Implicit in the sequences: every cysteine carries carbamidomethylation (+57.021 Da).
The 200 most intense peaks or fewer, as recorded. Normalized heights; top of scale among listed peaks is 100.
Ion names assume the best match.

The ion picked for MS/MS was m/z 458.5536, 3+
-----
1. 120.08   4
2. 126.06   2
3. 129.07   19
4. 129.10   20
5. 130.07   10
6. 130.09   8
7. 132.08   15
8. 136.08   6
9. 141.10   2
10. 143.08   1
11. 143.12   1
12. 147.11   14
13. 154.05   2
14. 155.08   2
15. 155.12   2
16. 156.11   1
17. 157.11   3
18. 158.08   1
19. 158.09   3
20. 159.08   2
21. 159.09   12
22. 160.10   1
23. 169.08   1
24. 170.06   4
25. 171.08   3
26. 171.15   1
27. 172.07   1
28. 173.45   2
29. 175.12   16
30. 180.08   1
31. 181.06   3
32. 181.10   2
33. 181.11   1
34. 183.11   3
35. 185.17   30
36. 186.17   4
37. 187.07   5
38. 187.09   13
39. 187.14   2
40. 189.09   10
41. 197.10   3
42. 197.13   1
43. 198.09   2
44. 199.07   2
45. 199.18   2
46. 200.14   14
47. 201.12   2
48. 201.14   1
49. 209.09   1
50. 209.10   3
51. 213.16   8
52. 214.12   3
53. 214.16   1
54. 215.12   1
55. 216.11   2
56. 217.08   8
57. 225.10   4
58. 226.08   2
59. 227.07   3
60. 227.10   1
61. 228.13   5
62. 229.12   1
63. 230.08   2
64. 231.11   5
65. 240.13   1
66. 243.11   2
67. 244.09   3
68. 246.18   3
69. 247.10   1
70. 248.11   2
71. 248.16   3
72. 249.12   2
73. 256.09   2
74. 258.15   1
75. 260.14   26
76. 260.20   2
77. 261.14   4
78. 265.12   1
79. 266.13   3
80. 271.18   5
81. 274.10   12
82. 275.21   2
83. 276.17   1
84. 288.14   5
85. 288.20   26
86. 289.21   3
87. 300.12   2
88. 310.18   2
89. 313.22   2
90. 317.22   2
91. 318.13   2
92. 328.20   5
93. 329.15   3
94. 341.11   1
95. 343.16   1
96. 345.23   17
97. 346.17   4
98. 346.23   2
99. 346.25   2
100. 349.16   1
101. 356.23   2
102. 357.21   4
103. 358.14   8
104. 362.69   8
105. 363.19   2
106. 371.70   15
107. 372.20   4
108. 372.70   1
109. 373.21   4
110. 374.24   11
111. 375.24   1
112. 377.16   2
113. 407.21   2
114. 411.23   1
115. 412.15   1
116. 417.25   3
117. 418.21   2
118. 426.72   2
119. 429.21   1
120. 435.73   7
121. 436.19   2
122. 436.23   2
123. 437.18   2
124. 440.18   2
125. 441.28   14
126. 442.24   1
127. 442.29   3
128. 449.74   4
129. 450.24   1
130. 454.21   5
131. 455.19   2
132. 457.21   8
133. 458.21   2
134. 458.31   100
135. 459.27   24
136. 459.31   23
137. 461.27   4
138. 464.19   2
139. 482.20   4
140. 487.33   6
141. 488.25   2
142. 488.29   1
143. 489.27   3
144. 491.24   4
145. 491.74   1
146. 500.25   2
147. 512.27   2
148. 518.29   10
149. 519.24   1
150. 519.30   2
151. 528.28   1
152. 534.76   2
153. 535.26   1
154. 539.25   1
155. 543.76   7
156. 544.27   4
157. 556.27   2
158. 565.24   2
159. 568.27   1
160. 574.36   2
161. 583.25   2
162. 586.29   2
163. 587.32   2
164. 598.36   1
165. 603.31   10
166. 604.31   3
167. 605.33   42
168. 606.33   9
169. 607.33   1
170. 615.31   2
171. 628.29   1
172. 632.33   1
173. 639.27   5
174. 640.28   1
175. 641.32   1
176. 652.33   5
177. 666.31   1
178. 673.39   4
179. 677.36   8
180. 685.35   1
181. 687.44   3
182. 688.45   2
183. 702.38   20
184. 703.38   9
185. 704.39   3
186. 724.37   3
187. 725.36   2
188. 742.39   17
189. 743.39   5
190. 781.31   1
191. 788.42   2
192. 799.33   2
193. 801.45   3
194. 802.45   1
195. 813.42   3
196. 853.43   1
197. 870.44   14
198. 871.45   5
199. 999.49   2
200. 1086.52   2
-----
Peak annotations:
- 175.12: y1 +R
- 288.20: y2 +I
- 417.25: y3 +E
- 518.29: y4 +T
- 605.33: y5 +S
- 742.39: y6 +H
- 371.70: y6^2
- 813.42: y7 +A
- 407.21: y7^2
- 870.44: y8 +G
- 435.73: y8^2
- 999.49: y9 +E
- 500.25: y9^2
- 1086.52: y10 +S
- 543.76: y10^2
- 288.14: b2 +TW
- 157.11: y1-H2O
- 158.09: y1-NH3
- 271.18: y2-NH3
- 587.32: y5-H2O
- 724.37: y6-H2O
- 725.36: y6-NH3
- 362.69: y6-H2O^2
- 853.43: y8-NH3
- 426.72: y8-H2O^2
- 491.24: y9-H2O^2
- 534.76: y10-H2O^2
- 628.29: y11-NH3^2
- 260.14: a2
- 256.09: internal SEG-H2O
- 266.13: internal GAH
- 274.10: internal SEG
- 300.12: internal STE-H2O
- 318.13: internal STE
- 455.19: internal HSTE
- 159.09: imm W
- 160.10: imm W 13C
- 261.14: a2 13C
- 289.21: y2 13C
- 363.19: y6-H2O^2 13C
- 372.20: y6^2 13C
- 372.70: y6^2 13C2
- 436.23: y8^2 13C
- 491.74: y9-H2O^2 13C
- 519.30: y4 13C
- 535.26: y10-H2O^2 13C
- 544.27: y10^2 13C
- 606.33: y5 13C
- 607.33: y5 13C2
- 743.39: y6 13C
- 871.45: y8 13C
Possible identities:
- TWSEGAHSTEIR (99%)
PTMs: none
Formula: C58H88N18O21
Monoisotopic mass: 1372.6371 Da
Share of listed intensity explained: 31%
Bond coverage: 10 of 11
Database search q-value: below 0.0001
Taxon: Fusobacterium nucleatum
Observed mass: 1372.639 Da
Order not fixed by the main ion series: T1-W2

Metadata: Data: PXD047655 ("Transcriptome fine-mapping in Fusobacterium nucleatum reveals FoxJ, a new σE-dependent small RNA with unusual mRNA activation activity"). Sample source (organism): Fusobacterium nucleatum subsp. nucleatum ATCC 23726. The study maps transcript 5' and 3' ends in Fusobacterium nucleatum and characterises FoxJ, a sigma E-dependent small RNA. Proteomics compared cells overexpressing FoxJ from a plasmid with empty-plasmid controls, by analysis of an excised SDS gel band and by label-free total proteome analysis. Conditions of this sample: strain: ATCC 23726; material: cells; genome: NZ_CP028109.1. The protease here was trypsin. MS/MS on Orbitrap Fusion, fragmentation by HCD.